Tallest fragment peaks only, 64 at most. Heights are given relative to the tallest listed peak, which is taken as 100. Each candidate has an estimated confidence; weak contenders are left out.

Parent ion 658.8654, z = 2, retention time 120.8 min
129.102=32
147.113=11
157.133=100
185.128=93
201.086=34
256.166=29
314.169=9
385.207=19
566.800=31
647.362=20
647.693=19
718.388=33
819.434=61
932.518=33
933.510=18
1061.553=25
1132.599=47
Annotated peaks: y1-H2O (129.10); y1 (147.11); a2 (157.13); b2 (185.13); int(AE) (201.09); b3 (256.17); int(LAE) (314.17); b4 (385.21); y10 2+ (566.80); y6 (718.39); y7 (819.43); y8 (932.52); y9 (1061.55); y10 (1132.60)
Possible sequences:
  ALAELTGWEAKK (99%)
Modified residues: none; Calculated monoisotopic mass: 1315.7136 Da; Precursor mass error: +2.0 ppm; Explained intensity: 91%; Species: Pseudomonas putida; Measured neutral mass: 1315.716 Da

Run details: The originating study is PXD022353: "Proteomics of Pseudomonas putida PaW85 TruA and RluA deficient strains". Sample organism: Pseudomonas putida KT2440. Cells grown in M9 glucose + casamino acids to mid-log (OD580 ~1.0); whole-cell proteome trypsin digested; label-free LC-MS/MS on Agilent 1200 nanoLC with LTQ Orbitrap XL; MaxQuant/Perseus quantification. The digestion used trypsin. Instrument = LTQ Orbitrap XL.